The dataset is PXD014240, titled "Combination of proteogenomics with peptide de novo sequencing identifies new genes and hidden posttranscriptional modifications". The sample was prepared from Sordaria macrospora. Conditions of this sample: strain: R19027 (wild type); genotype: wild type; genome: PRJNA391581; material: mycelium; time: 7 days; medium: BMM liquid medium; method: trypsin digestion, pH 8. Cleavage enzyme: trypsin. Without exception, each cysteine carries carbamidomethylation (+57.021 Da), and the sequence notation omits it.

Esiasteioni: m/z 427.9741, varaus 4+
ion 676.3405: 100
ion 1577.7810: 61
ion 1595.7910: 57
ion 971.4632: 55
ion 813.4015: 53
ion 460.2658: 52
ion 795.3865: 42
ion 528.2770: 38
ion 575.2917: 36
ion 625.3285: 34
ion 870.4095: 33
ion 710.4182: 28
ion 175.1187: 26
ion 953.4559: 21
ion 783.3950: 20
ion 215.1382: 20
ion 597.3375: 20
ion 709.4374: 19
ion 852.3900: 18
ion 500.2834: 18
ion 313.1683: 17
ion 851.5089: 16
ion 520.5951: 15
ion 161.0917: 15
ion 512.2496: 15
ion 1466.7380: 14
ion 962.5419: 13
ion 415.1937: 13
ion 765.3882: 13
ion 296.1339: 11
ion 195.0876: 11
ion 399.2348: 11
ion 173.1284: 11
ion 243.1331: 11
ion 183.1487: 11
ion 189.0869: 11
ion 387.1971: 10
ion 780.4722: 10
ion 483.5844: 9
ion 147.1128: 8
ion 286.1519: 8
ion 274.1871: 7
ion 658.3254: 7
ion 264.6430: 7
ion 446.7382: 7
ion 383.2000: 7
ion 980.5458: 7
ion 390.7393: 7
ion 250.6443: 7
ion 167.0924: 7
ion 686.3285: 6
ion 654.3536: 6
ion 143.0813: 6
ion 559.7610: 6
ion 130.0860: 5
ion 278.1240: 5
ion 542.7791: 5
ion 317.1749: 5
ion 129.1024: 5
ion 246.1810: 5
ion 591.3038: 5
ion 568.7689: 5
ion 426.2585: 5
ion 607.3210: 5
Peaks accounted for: [(167.09, "internal-GH-CO"), (175.12, "y1"), (195.09, "internal-GH"), (215.14, "a2"), (243.13, "b2"), (264.64, "b4++"), (274.19, "y2"), (278.12, "internal-TGH-H2O"), (286.15, "internal-ER"), (296.13, "internal-TGH"), (313.17, "b5++"), (383.20, "internal-REP"), (399.23, "b3"), (415.19, "internal-ERE"), (460.27, "y3"), (500.28, "a4"), (528.28, "b4"), (542.78, "y9++"), (575.29, "y4"), (591.30, "y10++"), (597.34, "a5"), (607.32, "b5-H2O"), (625.33, "b5"), (658.33, "y5-H2O"), (676.34, "y5"), (795.39, "y6-H2O"), (813.40, "y6"), (953.46, "y8-H2O"), (971.46, "y8"), (1466.74, "y12"), (1577.78, "y13-H2O"), (1595.79, "y13")]
Call: LEREPLTGHTDWVR
Certainty: 99%
Other candidates: none close
Mods: none
Formula: C75H117N23O23
Cleavages seen: 12 of 13
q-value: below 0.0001
Source protein: Protein transport protein SEC13 (SMACR_00646, A0A8S8ZSZ9)
Location: 204-217
Measured neutral mass: 1707.867 Da
Probable second peptide in the scan: TSIEAAGGHLVVK, charge 3, m/z 427.91; its peaks: y1 147.11, b2 189.09, y2 246.18, y7 709.44, y8 780.47, y9 851.51, y10 980.55